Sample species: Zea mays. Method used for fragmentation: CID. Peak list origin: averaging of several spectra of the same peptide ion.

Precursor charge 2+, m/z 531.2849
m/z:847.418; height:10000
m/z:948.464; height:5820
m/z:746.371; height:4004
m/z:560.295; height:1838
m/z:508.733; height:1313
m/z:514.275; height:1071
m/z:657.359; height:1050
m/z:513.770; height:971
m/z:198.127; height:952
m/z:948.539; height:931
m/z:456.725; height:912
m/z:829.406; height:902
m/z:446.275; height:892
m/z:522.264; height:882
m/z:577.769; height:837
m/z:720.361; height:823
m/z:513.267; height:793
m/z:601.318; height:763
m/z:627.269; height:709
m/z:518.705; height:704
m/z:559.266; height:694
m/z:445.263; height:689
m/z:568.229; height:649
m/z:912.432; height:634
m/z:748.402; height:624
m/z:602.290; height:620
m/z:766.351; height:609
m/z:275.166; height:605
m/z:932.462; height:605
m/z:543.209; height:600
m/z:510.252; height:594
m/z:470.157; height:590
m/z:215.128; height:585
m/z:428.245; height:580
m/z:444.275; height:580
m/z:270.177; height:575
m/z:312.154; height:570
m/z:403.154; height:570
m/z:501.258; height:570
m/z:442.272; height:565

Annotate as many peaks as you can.
y2+ = 275.166, int(TWD) = 403.154, y4-NH3+ = 428.245, y5+ = 560.295, y6+ = 746.371, y7-H2O+ = 829.406, y7+ = 847.418, y8+ = 948.464

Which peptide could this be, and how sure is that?
ITTWDGLQK (99%)

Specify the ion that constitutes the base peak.
For m/z 847.418, the assignment is y7+: the last 7 residues (TWDGLQK), charge 1+.

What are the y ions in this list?
y2, y5, y6, y7 and y8.

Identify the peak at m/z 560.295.
The peak at m/z 560.295 is the ion y5+, which here means the last 5 residues (DGLQK), charge 1+.